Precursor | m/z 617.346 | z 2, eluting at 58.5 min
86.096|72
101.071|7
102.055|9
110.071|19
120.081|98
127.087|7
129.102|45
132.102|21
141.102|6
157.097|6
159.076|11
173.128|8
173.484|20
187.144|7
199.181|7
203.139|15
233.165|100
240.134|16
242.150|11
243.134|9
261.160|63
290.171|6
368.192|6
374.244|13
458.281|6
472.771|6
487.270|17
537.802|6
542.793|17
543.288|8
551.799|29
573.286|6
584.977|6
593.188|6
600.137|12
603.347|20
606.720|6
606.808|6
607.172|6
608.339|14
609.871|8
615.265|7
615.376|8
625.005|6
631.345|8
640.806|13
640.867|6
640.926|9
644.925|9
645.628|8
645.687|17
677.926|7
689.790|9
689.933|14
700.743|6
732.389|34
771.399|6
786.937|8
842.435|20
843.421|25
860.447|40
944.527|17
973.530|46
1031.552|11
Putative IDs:
1) FLIQEKGQSAL (prob. 0.99)
PTMs: none
Theoretical neutral mass: 1232.6765 Da
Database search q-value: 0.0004
Source protein: Glucose-6-phosphate exchanger SLC37A4 (SLC37A4, O43826)
Protein positions: 250-260
Measured neutral mass: 1232.677 Da
Interpreted peaks: 86.096 (immonium L/I) | 101.071 (immonium Q) | 102.055 (immonium E) | 120.081 (immonium F) | 132.102 (y1) | 159.076 (int(SA)) | 203.139 (y2) | 233.165 (a2) | 242.150 (int(IQ)) | 261.160 (b2) | 290.171 (y3) | 374.244 (b3) | 487.270 (y9++) | 542.793 (b10-H2O++) | 543.288 (b10-NH3++) | 551.799 (b10++) | 603.347 (y6) | 608.339 (prec-H2O++) | 631.345 (b5) | 732.389 (y7) | 842.435 (y8-H2O) | 843.421 (y8-NH3) | 860.447 (y8) | 944.527 (b8) | 973.530 (y9) | 1031.552 (b9)

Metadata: Species: Homo sapiens. Sample conditions: run type: fraction series; strain: SK-N-MC expressing HLA-A*02:01; material: cells; health: Ewing sarcoma; treatment: interferon gamma; dose: 100 IU/mL; time: 24 h; extract: HLA class I peptides (bb7.2 immunoprecipitation); fraction: 10. No protease digestion was performed before the peptides were measured. Peptides were fragmented with HCD and the spectra were recorded on Orbitrap Fusion.